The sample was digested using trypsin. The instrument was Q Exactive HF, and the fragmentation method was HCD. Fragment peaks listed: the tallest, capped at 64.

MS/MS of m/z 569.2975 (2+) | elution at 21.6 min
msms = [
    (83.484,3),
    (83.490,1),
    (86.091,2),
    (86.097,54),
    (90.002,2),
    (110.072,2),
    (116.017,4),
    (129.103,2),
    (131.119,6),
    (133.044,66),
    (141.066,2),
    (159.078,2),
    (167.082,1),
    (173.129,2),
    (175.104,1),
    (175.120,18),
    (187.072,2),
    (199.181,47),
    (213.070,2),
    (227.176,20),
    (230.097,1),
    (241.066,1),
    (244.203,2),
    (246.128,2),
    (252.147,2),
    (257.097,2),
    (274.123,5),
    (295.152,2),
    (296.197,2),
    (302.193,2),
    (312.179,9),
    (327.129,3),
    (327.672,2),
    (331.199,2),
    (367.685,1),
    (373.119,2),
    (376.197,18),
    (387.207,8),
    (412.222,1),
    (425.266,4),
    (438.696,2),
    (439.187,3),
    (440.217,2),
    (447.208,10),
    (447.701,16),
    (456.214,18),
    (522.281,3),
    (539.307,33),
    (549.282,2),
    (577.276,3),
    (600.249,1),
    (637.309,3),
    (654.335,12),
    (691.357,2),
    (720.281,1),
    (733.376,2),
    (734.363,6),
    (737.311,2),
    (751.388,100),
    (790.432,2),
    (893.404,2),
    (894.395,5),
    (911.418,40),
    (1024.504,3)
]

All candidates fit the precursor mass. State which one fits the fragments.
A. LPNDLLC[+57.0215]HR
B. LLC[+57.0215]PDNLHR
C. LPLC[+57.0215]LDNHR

(B)

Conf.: 99%
Fragment assignments: imm L/I at 86.097, imm H at 110.072, imm C(cam) at 133.044, y1 at 175.120, a2 at 199.181, b2 at 227.176, int. LC[+57.0215]-CO at 246.128, int. LC[+57.0215] at 274.123, y2-NH3 at 295.152, y2 at 312.179, int. PDN at 327.129, y5^2 at 327.672, y6-NH3^2 at 367.685, int. C[+57.0215]PD at 373.119, y6^2 at 376.197, b3 at 387.207, y3 at 425.266, int. PDNL at 440.217, y7-H2O^2 at 447.208, y7-NH3^2 at 447.701, y7^2 at 456.214, y4-NH3 at 522.281, y4 at 539.307, int. PDNLH at 577.276, y5-NH3 at 637.309, y5 at 654.335, y6-H2O at 733.376, y6-NH3 at 734.363, y6 at 751.388, y7-H2O at 893.404, y7-NH3 at 894.395, y7 at 911.418, y8 at 1024.504